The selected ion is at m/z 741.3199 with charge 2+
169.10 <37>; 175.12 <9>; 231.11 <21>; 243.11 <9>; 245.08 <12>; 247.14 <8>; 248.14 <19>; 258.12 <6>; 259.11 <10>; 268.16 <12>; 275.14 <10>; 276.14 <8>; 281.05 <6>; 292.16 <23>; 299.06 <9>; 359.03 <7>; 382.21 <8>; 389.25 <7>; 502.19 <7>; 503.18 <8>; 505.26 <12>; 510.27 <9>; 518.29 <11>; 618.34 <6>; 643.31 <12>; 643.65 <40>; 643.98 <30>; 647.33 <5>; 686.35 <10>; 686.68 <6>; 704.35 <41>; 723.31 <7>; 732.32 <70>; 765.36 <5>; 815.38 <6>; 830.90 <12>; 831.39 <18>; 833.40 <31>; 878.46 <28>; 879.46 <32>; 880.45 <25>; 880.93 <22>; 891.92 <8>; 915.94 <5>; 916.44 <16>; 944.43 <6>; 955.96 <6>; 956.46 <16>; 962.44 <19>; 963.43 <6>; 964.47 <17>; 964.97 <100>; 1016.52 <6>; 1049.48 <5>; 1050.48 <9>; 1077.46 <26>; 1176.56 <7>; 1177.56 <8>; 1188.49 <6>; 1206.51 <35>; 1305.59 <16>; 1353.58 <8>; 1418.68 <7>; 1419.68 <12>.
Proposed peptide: QFEDEEGEETLR
Estimated confidence: secure
Next best: n/a
Mods: none
Mass error: -4.4 ppm
Matched intensity: 34%
Cleavages seen: 10 of 11
Neutral mass: 1480.625 Da
Residues whose order the peaks leave open: T10-L11
Identified fragments: 175.12: y_1+; 389.25: y_3+; 518.29: y_4+; 647.33: y_5+; 704.35: y_6+; 833.40: y_7+; 962.44: y_8+; 1077.46: y_9+; 1206.51: y_10+; 1353.58: y_11+; 276.14: b_2+; 686.35: y_6-H2O+; 815.38: y_7-H2O+; 944.43: y_8-H2O+; 1188.49: y_10-H2O+; 258.12: b_2-H2O+; 259.11: b_2-NH3+; 502.19: b_4-H2O+; 503.18: b_4-NH3+; 248.14: a_2+; 732.32: precursor-H2O++

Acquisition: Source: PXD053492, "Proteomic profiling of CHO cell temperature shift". Organism of origin: Cricetulus griseus. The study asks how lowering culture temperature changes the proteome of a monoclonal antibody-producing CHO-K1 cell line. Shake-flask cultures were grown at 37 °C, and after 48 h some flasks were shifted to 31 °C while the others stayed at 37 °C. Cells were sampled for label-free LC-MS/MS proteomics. Experimental condition: strain: CHO-K1 (monoclonal antibody producing); material: cells; medium: SFM-II; treatment: temperature shift to 31 °C. The protease here was trypsin. These are HCD spectra acquired on Orbitrap Eclipse.